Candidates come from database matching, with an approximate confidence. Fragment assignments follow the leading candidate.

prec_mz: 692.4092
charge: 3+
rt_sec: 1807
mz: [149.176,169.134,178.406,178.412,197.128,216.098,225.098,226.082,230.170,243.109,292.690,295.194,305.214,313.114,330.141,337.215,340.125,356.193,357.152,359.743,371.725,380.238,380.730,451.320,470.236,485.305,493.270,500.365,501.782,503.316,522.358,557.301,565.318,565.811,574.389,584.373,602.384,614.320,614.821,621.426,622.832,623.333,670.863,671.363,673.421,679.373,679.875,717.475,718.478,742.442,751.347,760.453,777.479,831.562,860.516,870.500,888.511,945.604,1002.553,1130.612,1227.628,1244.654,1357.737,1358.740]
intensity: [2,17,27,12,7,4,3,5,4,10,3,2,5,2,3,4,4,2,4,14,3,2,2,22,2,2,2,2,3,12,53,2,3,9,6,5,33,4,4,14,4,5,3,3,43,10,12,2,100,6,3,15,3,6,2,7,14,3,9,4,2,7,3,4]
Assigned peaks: 451.32: y1 | 522.36: y2 | 621.43: y3 | 718.48: y4 | 359.74: y4++ | 831.56: y5 | 945.60: y6 | 503.32: b2 | 602.38: b3 | 673.42: b4 | 760.45: b5 | 888.51: b6 | 1002.55: b7 | 1130.61: b8 | 1244.65: b9 | 1357.74: b10 | 485.31: b2-H2O | 584.37: b3-H2O | 742.44: b5-H2O | 870.50: b6-H2O | 1227.63: b9-NH3 | 574.39: a3 | 860.52: a6 | 169.13: PV-CO internal | 197.13: PV internal | 216.10: SQ internal | 243.11: QN internal | 330.14: SQN internal | 356.19: QNL internal | 357.15: NQN internal | 470.24: NQNL internal | 305.21: intact tag | 1358.74: b10 M+1
Possible peptides: {"[TMTpro]-PTVASQNQNLPVAK[TMTpro]": "very high, 99%"}
Mods: a TMTpro tag on the N-terminus and a TMTpro tag on K14
Molecular formula: C79[13C]14H157N21[15N]4O27
Theoretical neutral mass: 2074.2032 Da
Matched intensity: 75%
Cleavages seen: 12 of 13
Source protein: Phosphatidylinositol-binding clathrin assembly protein (PICALM, Q13492)
Position in protein: 516-529
Measured neutral mass: 2074.206 Da
Order taken from the database: P1-T2

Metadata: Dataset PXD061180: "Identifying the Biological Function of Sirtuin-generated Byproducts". This sample is of Homo sapiens origin. The sample: strain: HCT116; material: cell lysate; extract: soluble fraction after 48-58 °C heat gradient; multiplexed treatments: water control, O-acetyl-ADP-ribose, ADP-ribose, nicotinamide, NAD, AMP (1 mM each). Enzyme used for proteolysis: trypsin. Data were collected with HCD fragmentation on Orbitrap Fusion Lumos.